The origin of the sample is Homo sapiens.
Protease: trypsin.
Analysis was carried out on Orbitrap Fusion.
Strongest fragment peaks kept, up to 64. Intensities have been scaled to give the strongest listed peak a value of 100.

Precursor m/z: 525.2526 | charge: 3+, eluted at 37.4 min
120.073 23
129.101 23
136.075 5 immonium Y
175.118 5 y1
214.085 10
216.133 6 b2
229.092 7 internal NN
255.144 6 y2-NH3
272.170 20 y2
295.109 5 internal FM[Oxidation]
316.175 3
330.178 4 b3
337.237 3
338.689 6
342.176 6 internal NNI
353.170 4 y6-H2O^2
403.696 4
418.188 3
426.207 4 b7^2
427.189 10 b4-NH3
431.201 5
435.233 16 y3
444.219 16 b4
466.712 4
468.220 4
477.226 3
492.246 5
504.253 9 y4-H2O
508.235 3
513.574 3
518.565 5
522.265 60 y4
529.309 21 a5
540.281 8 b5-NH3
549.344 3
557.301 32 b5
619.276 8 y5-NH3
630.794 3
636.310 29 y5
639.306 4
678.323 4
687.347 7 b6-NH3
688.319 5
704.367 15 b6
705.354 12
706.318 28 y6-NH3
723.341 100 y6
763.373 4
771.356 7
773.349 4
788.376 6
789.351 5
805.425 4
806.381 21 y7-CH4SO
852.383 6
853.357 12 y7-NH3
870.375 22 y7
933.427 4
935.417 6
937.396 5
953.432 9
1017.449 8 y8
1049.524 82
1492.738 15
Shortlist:
#1 SKNNIFM[Oxidation]SNSYPR	98%
Elemental formula: C67H104N20O22S; Precursor mass error: +0.3 ppm; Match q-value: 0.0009; From protein: Myeloperoxidase (MPO, P05164); Organism: Homo sapiens; Neutral mass: 1572.736 Da; Termini: one end was not made by the enzyme; Order not fixed by the main ion series: S1-K2